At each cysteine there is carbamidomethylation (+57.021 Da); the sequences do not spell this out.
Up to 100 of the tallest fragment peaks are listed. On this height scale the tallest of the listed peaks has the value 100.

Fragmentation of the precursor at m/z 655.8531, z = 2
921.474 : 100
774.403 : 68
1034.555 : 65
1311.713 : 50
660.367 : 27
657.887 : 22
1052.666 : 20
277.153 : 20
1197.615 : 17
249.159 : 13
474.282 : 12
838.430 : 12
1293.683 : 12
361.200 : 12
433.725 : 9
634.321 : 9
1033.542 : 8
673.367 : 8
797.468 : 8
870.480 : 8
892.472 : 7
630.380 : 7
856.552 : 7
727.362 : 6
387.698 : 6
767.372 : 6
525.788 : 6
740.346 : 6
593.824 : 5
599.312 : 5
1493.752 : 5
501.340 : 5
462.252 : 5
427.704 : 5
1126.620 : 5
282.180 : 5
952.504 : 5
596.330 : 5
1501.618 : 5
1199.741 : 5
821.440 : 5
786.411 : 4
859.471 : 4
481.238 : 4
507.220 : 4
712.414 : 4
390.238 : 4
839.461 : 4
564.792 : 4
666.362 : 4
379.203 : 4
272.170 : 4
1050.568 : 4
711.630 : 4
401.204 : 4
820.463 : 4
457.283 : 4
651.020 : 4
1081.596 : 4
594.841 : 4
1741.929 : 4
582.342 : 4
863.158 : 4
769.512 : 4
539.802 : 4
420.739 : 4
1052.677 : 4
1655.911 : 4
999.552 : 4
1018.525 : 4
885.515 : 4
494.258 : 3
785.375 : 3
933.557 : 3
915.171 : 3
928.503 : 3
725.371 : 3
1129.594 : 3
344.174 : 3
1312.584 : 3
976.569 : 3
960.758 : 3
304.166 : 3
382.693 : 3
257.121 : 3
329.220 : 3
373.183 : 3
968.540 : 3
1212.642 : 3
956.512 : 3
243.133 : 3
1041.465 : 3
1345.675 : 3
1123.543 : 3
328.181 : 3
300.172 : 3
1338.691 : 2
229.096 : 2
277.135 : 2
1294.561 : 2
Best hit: LYLFNWIWR
Chance of being right: 99%
Elemental formula: C68H91N15O12 | Share of listed intensity explained: 44% | Bonds covered: 7 of 8 | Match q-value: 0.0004 | Taxon: Mus musculus | Specificity: one end was not made by the enzyme | Stretches of unproven order: W8-R9
Marked peaks:
361.200 y2+
474.282 y3+
660.367 y4+
774.403 y5+
387.698 y5++
921.474 y6+
1034.555 y7+
1197.615 y8+
599.312 y8++
277.153 b2+
390.238 b3+
344.174 y2-NH3+
634.321 b5-NH3+
249.159 a2+
300.172 int. WI

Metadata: The sample is from Mus musculus. The sample: treatment: proximity-dependent biotinylation of Lima1 interactors; extract: anti-biotin antibody enrichment of biotinylated peptides. The enzyme used for digestion was trypsin. The data come from timsTOF Pro. Peaks come from MaxQuant's processed lists, in which most multiply charged fragments are given as 1+.